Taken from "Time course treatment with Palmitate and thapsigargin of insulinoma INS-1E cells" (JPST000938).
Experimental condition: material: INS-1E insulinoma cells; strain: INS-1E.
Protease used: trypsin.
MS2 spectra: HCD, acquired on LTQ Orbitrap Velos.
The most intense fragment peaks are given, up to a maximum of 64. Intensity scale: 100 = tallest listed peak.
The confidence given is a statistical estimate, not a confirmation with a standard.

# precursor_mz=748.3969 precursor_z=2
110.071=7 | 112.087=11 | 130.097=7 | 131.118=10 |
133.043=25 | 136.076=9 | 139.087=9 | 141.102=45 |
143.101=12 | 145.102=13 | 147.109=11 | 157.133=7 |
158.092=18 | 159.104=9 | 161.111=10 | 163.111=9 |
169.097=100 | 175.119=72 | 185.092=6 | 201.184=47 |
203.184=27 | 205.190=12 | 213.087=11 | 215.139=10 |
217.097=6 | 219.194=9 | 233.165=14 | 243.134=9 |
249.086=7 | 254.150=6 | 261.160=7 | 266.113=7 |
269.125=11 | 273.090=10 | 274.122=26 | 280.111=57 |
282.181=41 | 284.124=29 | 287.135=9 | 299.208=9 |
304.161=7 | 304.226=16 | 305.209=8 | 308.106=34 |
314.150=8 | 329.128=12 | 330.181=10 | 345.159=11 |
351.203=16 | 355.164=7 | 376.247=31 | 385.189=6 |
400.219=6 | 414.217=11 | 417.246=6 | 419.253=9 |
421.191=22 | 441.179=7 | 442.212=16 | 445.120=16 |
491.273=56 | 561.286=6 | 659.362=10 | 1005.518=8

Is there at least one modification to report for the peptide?
Yes, list an iTRAQ 8-plex tag on the N-terminus and carbamidomethylation on C6.

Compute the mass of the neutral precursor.
1494.779 Da, obtained as 2 × (m/z − 1.00728).

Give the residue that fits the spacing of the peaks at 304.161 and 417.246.
The gap equals 113.085 and corresponds to leucine or isoleucine (L/I), which has a residue mass of 113.084.

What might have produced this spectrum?
[+304.2054]-ADPALC[+57.0215]FLER (0.99)

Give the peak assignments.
[(175.119, "y1"), (491.273, "b2"), (282.181, "int. PAL"), (376.247, "b1"), (284.124, "int. DPA"), (133.043, "imm. C(cam)"), (421.191, "int. LC[+57.0215]F"), (158.092, "y1-NH3"), (442.212, "int. PALC[+57.0215]"), (345.159, "int. ALC[+57.0215]"), (112.087, "imm. R-NH3"), (659.362, "b4"), (287.135, "y2-NH3"), (1005.518, "y8"), (305.209, "cleaved tag"), (304.161, "y2"), (400.219, "y3-NH3"), (417.246, "y3")]